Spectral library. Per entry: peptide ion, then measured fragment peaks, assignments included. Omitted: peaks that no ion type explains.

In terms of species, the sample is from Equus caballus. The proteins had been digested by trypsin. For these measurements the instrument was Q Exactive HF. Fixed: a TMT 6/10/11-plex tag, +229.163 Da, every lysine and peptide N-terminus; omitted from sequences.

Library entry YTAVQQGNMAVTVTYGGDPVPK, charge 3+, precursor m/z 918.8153
136.076	47	Y immonium
169.133	65	internal-PV-CO
173.128	32	internal-VT-CO
183.113	20	internal-VT-H2O
197.128	31	internal-PV
201.123	55	internal-VT
230.170	161	tag ion
237.123	60	internal-TY-CO
257.124	25	internal-QQ
265.118	25	internal-TY
284.160	38	internal-TVT-H2O
300.130	59	internal-QGN
302.171	21	internal-TVT
303.112	18	internal-GNM
327.130	16	internal-GGDP
376.276	69	y1
393.140	32	internal-YGGD
393.233	30	b1
428.188	26	internal-QQGN
473.328	999	y2
494.281	33	b2
565.318	128	b3
572.396	24	y3
636.392	17	a4
664.386	264	b4
669.449	341	y4
784.476	19	y5
792.445	196	b5
841.497	27	y6
898.519	80	y7
920.503	74	b6
977.525	45	b7
1061.583	28	y8
1091.568	95	b8
1162.630	35	y9
1222.608	44	b9
1223.611	46	b9 isotope
1293.646	57	b10
1294.648	64	b10 isotope
1392.715	24	b11
1393.717	32	b11 isotope
P(correct): 0.99